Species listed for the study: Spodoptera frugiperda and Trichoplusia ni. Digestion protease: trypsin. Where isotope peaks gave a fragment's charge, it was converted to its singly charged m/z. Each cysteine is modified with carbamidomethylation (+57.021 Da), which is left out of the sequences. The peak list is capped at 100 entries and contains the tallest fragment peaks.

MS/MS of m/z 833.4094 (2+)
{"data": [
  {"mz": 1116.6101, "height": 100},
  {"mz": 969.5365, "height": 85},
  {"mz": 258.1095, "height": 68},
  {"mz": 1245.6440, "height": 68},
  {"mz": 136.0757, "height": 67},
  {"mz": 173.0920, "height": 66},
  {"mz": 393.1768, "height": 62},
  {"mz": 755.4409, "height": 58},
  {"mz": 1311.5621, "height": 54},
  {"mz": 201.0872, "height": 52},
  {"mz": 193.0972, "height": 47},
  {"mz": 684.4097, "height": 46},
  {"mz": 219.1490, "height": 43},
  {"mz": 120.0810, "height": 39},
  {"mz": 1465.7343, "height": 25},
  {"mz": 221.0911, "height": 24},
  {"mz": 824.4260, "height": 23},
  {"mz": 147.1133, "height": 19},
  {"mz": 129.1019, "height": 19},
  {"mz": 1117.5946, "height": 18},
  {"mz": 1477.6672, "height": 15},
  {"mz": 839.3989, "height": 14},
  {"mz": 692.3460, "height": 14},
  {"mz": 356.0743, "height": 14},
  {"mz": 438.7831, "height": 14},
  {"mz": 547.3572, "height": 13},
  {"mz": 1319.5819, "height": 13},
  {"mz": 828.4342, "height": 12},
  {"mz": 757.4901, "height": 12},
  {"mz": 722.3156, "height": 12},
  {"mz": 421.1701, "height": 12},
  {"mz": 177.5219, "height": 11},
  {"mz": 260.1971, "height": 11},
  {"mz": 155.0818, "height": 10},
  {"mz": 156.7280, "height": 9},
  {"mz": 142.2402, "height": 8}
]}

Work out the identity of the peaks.
147.1133: y1 +K
260.1971: y2 +L
684.4097: y6
755.4409: y7 +A
969.5365: y9 +DV
1116.6101: y10 +F
1245.6440: y11 +E
1465.7343: y13 +GY
201.0872: b2 +AE
258.1095: b3 +G
421.1701: b4 +Y
129.1019: y1-H2O
173.0920: a2
393.1768: a4
193.0972: int. GY-CO
221.0911: int. GY
120.0810: imm. F
136.0757: imm. Y

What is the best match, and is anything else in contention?
AEGYEFDVAHTSVLK
Confidence: 99%